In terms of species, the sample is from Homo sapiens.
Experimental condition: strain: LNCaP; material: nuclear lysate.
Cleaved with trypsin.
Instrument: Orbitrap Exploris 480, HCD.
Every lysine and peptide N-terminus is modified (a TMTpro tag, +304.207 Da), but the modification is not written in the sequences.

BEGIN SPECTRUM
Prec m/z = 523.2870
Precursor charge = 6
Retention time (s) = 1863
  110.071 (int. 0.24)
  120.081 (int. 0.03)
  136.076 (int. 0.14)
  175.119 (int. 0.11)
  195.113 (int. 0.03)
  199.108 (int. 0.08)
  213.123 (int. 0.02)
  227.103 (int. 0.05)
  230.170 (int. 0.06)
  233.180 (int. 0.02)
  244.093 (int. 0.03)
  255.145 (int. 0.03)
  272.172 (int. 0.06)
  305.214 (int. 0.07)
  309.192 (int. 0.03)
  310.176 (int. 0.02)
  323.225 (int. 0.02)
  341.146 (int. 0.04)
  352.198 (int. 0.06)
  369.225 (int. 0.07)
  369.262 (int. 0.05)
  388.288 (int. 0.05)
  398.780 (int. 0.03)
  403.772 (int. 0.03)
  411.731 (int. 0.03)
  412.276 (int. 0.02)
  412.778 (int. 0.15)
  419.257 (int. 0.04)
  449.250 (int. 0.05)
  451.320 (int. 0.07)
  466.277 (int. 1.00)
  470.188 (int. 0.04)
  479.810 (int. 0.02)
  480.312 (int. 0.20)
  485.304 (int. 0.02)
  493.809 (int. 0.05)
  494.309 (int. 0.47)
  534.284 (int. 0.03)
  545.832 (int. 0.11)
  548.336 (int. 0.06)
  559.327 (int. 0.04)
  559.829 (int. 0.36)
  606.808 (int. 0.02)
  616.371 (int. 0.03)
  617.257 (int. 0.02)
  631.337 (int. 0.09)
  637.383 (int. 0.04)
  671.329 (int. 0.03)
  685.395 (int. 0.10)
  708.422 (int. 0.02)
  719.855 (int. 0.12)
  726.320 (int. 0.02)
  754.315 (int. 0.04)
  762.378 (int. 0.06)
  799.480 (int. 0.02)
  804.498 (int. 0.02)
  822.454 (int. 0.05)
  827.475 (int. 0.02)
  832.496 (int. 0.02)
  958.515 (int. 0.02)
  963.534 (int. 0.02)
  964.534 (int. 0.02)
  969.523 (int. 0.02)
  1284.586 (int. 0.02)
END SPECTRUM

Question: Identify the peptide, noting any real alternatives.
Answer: KSYMIPENEFHHKDPPPR - 99%

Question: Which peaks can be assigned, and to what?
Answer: 175.12 y1; 272.17 y2; 369.23 y3; 466.28 y4; 369.26 b1^2; 412.78 b2^2; 494.31 b3^2; 559.83 b4^2; 616.37 b5^2; 255.15 y2-NH3; 352.20 y3-NH3; 449.25 y4-NH3; 403.77 b2-H2O^2; 485.30 b3-H2O^2; 195.11 PP internal; 199.11 PE-CO internal; 227.10 PE internal; 244.09 EN internal; 341.15 PEN internal; 470.19 PENE internal; 548.34 KD internal; 617.26 PENEF internal; 685.40 HKD internal; 754.32 PENEFH internal; 822.45 HHKD internal; 110.07 H immonium; 120.08 F immonium; 136.08 Y immonium; 305.21 cleaved tag

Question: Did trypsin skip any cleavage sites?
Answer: 2, namely after K1 and K13.

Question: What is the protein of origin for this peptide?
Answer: THO complex subunit 2 (THOC2, Q8NI27), residues 1177 to 1194.

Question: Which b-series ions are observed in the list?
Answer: b1, b2, b3, b4 and b5.